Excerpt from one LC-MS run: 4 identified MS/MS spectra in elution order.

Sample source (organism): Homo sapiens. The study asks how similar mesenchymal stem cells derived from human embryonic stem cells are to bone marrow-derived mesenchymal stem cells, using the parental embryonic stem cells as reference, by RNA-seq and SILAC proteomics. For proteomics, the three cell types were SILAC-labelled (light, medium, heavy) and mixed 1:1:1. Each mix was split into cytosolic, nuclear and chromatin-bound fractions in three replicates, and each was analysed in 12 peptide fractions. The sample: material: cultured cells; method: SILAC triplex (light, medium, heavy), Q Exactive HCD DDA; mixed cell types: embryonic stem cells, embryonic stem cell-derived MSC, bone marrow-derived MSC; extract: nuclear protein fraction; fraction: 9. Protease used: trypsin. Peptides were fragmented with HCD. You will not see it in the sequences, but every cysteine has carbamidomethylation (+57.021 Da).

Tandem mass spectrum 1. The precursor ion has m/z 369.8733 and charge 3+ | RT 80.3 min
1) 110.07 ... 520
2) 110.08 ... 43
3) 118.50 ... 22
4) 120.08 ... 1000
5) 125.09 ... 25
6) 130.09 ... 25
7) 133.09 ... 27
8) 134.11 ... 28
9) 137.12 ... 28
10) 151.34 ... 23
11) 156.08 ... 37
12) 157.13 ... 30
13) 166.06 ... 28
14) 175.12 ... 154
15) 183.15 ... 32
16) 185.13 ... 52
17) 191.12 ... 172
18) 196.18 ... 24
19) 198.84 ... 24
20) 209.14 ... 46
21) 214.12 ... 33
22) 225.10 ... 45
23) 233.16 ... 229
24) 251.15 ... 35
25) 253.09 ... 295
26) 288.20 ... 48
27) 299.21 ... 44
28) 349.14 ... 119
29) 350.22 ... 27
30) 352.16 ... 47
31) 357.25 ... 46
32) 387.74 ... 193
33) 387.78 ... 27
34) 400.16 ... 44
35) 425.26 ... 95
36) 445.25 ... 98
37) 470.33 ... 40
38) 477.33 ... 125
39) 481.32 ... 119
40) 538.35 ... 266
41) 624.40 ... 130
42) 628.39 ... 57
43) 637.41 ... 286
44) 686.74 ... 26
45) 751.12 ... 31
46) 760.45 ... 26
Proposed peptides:
1) AFDHVLHLR	0.99
Modifications: none
Marked peaks: imm. H at 110.07 | imm. F at 120.08 | y(1) at 175.12 | a(2) at 191.12 | internal-DH-CO at 225.10 | internal-LH at 251.15 | internal-DH at 253.09 | y(2) at 288.20 | internal-HVL at 350.22 | internal-DHV at 352.16 | y(6)^2 at 387.74 | internal-FDH at 400.16 | y(3) at 425.26 | y(7)^2 at 445.25 | y(4) at 538.35 | y(5) at 637.41

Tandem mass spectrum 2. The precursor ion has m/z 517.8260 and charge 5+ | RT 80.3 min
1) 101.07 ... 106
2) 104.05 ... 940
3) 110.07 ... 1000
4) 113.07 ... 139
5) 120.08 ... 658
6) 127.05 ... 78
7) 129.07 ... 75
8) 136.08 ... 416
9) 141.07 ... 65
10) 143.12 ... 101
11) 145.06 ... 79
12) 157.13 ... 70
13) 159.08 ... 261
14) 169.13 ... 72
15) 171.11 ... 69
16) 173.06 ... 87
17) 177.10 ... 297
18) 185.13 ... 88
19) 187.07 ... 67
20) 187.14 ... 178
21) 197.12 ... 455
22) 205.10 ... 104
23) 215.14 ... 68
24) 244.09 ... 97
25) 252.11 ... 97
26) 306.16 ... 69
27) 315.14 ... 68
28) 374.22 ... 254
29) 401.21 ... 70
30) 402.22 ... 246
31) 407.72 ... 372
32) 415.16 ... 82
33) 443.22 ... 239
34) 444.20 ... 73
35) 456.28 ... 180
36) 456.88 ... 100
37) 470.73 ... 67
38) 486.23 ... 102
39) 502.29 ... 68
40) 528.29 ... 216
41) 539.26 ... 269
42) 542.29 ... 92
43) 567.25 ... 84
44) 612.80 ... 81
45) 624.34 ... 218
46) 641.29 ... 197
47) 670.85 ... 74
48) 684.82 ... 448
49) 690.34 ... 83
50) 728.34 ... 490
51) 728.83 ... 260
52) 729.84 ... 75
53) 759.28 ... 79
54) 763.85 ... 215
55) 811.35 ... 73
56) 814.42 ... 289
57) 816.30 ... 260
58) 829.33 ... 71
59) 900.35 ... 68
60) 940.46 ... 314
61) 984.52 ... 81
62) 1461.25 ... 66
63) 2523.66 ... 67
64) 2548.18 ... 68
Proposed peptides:
1) [Acetyl]-GMGGHGYGGAGDASSGFHGGHFVHMR	0.90
Modifications: acetylation on the N-terminus
Marked peaks: internal-GA-CO at 101.07 | imm. M at 104.05 | imm. H at 110.07 | imm. F at 120.08 | internal-SG-H2O at 127.05 | internal-GA at 129.07 | imm. Y at 136.08 | internal-AS-H2O at 141.07 | internal-SG at 145.06 | internal-AS at 159.08 | internal-GD at 173.06 | internal-GF-CO at 177.10 | internal-DA at 187.07 | internal-GF at 205.10 | internal-AGD at 244.09 | internal-GGH at 252.11 | y(2) at 306.16 | y(3) at 443.22 | y(12)^3 at 456.88 | y(8)^2 at 470.73 | y(9)^2 at 539.26 | y(4) at 542.29 | y(10)^2 at 612.80 | y(11)^2 at 641.29 | y(12)^2 at 684.82 | y(13)^2 at 728.34 | b(8) at 759.28 | y(14)^2 at 763.85 | b(9) at 816.30 | y(8) at 940.46

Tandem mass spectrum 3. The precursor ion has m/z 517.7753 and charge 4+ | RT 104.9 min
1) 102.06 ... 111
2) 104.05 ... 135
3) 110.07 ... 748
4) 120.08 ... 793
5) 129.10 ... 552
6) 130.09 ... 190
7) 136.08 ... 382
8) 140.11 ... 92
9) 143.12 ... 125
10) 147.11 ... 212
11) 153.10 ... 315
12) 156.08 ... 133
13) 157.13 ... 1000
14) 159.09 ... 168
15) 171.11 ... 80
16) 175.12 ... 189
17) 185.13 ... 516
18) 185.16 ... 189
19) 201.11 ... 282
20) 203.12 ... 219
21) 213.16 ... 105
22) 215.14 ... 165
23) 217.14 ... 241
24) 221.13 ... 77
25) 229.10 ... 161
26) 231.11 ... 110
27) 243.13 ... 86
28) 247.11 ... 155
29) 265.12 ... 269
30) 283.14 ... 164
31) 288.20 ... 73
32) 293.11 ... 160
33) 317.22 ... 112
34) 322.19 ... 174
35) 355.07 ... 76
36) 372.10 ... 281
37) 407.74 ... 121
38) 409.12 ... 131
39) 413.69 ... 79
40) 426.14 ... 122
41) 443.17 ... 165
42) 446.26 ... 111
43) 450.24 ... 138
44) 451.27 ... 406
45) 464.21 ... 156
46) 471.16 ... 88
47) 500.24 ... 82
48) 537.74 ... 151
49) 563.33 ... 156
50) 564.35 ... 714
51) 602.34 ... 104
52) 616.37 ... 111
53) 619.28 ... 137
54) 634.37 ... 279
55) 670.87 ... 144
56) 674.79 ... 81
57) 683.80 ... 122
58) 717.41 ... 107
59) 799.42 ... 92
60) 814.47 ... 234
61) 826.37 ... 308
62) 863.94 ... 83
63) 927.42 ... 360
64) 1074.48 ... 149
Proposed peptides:
1) PMLEWAHGGFKPTGIEGLK	0.98
Modifications: none
Marked peaks: imm. E at 102.06 | imm. M at 104.05 | imm. H at 110.07 | imm. F at 120.08 | y(1)-H2O at 129.10 | y(1)-NH3 at 130.09 | y(1) at 147.11 | imm. W at 159.09 | a(2) at 201.11 | b(2) at 229.10 | y(3) at 317.22 | y(8)^2 at 407.74 | y(4) at 446.26 | y(12)^2 at 602.34 | y(6) at 616.37 | y(13)^2 at 670.87 | y(7) at 717.41 | y(15)^2 at 799.42 | y(8) at 814.47 | y(16)^2 at 863.94

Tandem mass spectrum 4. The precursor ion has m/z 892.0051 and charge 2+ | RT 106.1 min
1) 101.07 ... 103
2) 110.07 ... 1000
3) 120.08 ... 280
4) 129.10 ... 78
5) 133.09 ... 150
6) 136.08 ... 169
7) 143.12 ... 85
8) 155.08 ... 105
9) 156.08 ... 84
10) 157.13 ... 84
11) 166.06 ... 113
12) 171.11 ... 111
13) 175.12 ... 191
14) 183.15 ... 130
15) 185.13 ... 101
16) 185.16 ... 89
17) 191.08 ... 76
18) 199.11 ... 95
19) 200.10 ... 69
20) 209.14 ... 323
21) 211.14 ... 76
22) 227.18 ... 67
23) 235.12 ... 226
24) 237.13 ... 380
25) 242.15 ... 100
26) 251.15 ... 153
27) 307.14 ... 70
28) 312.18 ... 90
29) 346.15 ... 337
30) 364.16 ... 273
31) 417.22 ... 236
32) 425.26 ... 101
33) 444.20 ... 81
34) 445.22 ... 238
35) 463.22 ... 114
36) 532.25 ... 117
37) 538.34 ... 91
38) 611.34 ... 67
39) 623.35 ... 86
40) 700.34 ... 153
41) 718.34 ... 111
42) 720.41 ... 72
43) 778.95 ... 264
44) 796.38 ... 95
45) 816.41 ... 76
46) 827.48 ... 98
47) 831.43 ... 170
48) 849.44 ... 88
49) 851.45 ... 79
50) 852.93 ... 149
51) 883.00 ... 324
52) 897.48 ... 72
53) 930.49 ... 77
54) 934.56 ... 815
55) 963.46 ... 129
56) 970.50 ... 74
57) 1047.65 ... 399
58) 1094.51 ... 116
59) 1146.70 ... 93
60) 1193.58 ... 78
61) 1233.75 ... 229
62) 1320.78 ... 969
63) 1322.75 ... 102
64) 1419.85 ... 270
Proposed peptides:
1) EPHVSSVLPWIILHR	0.99
Modifications: none
Marked peaks: imm. H at 110.07 | y(1) at 175.12 | internal-LP-CO at 183.15 | a(2) at 199.11 | internal-HV-CO at 209.14 | internal-LP at 211.14 | internal-II at 227.18 | internal-PH at 235.12 | internal-HV at 237.13 | internal-LH at 251.15 | y(2) at 312.18 | b(3)-H2O at 346.15 | b(3) at 364.16 | y(3) at 425.26 | b(4)-H2O at 445.22 | b(4) at 463.22 | b(5)-H2O at 532.25 | y(4) at 538.34 | b(7)-H2O at 718.34 | y(13)^2 at 778.95 | y(14)^2 at 827.48 | b(8)-H2O at 831.43 | b(8) at 849.44 | prec-H2O^2 at 883.00 | y(7) at 934.56 | y(8) at 1047.65 | y(9) at 1146.70 | y(10) at 1233.75 | y(11) at 1320.78 | y(12) at 1419.85